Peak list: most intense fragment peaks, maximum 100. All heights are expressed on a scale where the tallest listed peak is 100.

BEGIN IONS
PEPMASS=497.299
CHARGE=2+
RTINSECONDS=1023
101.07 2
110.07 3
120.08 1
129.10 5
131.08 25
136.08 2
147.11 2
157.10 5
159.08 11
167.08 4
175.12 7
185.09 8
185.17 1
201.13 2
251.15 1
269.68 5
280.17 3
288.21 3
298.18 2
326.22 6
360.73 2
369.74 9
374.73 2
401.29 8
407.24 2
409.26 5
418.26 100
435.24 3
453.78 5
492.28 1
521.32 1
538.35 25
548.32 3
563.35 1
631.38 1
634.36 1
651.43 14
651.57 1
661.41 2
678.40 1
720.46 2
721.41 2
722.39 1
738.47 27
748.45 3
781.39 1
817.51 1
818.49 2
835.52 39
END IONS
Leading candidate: SAPSLHILR
Conf.: very strong
Mods: none | Backbone bonds with an ion: 8 of 8 | Protein match: Stage IV sporulation protein A (DEACI_2607, A0A8S0Y3G1) | Species: Acididesulfobacillus acetoxydans | Observed mass: 992.583 Da | Specificity: one end was not made by the enzyme
Marked peaks:
H immonium 110.07
a2 131.08
int(PS-CO) 157.10
b2 159.08
int(PS-H2O) 167.08
y1 175.12
int(PS) 185.09
int(SL) 201.13
int(LH) 251.15
y4²⁺ 269.68
int(PSL-H2O) 280.17
y2 288.21
int(PSL) 298.18
y5²⁺ 326.22
y6-H2O²⁺ 360.73
y6²⁺ 369.74
y3 401.29
y7-H2O²⁺ 409.26
y7²⁺ 418.26
int(PSLH) 435.24
y8²⁺ 453.78
y4-NH3 521.32
y4 538.35
int(PSLHI) 548.32
y5 651.43
y6-H2O 720.46
y6 738.47
y7-H2O 817.51
y7-NH3 818.49
y7 835.52

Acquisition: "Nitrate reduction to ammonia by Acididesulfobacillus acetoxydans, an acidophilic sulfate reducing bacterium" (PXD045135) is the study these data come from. Sample origin: Acididesulfobacillus acetoxydans. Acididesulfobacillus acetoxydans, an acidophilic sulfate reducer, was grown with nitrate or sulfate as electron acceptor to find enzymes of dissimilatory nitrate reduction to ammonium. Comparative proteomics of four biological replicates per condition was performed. The sample: strain: DSM 29876; material: cells; medium: anoxic basal medium with glycerol and yeast extract; time: mid-exponential phase; treatment: nitrate as electron acceptor (20 mM nitrate). Digestion enzyme: trypsin. Instrument and fragmentation method: Orbitrap Exploris 480, HCD.